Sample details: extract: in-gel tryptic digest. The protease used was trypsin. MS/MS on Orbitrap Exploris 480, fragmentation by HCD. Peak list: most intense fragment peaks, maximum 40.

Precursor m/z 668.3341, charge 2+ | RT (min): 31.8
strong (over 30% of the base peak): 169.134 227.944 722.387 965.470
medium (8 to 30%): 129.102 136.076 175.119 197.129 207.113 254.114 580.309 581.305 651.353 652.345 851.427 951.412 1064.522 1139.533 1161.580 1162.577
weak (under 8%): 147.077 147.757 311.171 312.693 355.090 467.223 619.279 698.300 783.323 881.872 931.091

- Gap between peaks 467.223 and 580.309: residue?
  The spacing comes out at 113.086. That corresponds to leucine or isoleucine (L/I), residue mass 113.084.

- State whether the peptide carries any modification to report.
  No reportable modification.

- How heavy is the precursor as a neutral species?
  By the relation M = (m/z − 1.00728) × 2, M is 1334.654 Da.

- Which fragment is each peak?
  965.470 [y(8)+] | 722.387 [y(6)+] | 169.134 [int(PV-CO)] | 851.427 [y(7)+] | 197.129 [int(PV)] | 1064.522 [y(9)+] | 175.119 [y(1)+] | 651.353 [y(5)+] | 581.305 [y(10)++] | 254.114 [b(3)-H2O+] | 1162.577 [y(10)+ M+1] | 1161.580 [y(10)+] | 580.309 [y(4)+] | 136.076 [immonium Y] | 311.171 [int(PVN)] | 147.077 [a(2)+] | 467.223 [y(3)+]

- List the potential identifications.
  SSPVNEAALYER, 99%